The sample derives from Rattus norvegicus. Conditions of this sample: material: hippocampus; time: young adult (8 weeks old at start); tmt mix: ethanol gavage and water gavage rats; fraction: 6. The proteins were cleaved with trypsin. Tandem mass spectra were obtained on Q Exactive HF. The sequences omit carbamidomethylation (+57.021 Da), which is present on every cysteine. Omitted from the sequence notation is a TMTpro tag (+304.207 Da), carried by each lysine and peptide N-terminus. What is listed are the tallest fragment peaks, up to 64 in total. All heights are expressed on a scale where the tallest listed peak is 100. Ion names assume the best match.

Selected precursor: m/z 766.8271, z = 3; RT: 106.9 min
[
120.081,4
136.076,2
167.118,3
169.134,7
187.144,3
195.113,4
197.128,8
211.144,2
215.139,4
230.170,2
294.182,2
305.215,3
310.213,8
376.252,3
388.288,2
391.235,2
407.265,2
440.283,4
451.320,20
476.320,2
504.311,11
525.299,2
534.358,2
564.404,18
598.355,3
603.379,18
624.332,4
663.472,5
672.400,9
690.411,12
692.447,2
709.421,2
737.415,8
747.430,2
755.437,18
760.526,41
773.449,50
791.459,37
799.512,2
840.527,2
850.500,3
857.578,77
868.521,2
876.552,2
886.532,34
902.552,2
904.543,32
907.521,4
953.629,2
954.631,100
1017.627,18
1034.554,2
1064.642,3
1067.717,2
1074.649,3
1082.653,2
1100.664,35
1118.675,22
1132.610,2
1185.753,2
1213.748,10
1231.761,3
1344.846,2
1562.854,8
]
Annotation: y1 (451.320) | y2 (564.404) | y3 (663.472) | y4 (760.526) | y5 (857.578) | y6 (954.631) | y7 (1067.717) | y7++ (534.358) | b1 (376.252) | b2 (504.311) | b3 (603.379) | b4 (690.411) | b5 (791.459) | b6 (904.543) | b7 (1017.627) | b8 (1118.675) | b9 (1231.761) | b10 (1344.846) | b4-H2O (672.400) | b5-H2O (773.449) | b6-H2O (886.532) | b8-H2O (1100.664) | b9-H2O (1213.748) | a2 (476.320) | a6 (876.552) | PP-CO internal (167.118) | PV-CO internal (169.134) | TL-CO internal (187.144) | PP internal (195.113) | PV internal (197.128) | LP internal (211.144) | TL internal (215.139) | PPV internal (294.182) | PVL internal (310.213) | PPPV internal (391.235) | PPVL internal (407.265) | whole tag (305.215)
First choice: AQVSTLLTLLPPPVLK (confidence 99%)
Modifications: only the fixed ones
Monoisotopic mass: 2297.4583 Da
Precursor error: +0.5 ppm
Matched intensity: 87%
Measured neutral mass: 2297.459 Da
Residues whose order the peaks leave open: none